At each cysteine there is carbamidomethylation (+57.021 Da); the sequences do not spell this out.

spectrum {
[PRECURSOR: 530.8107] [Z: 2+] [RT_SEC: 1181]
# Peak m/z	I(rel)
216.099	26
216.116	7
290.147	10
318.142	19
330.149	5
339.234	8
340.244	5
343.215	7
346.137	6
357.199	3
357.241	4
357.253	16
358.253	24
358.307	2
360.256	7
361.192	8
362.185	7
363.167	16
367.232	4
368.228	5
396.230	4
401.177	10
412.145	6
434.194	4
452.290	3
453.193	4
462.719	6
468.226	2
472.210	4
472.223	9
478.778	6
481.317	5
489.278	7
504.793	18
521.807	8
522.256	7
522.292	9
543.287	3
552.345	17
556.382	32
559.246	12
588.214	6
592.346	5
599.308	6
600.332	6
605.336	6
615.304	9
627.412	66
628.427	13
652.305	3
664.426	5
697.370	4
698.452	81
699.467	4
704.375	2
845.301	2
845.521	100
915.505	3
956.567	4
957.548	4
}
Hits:
1) SQFAAAKPLK (confidence 0.99)
Molecular formula: C49H81N13O13
Theoretical neutral mass: 1059.6077 Da
Mass error: -0.8 ppm
Bonds covered: 5 of 9
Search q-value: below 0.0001
From protein: DUF5655 domain-containing protein (CCNA_02556, A0A0H3CAY4)
Location: 127-136
Organism: Caulobacter vibrioides
Observed mass: 1059.607 Da
Order not fixed by the main ion series: S1-Q2, A6-K7, P8-K10
Fragment ions: [(357.253, "y3"), (556.382, "y5"), (627.412, "y6"), (698.452, "y7"), (845.521, "y8"), (216.099, "b2"), (363.167, "b3"), (704.375, "b7"), (956.567, "y9-NH3"), (478.778, "y9-NH3++"), (346.137, "b3-NH3"), (559.246, "b6-NH3"), (521.807, "precursor-H2O++"), (522.292, "precursor-NH3++"), (368.228, "AAKP internal")]

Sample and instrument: The origin of the sample is Caulobacter vibrioides NA1000. The sample: strain: NA1000; material: whole cells. Proteins were cut into peptides with trypsin. The experiment used timsTOF Pro as its mass spectrometer.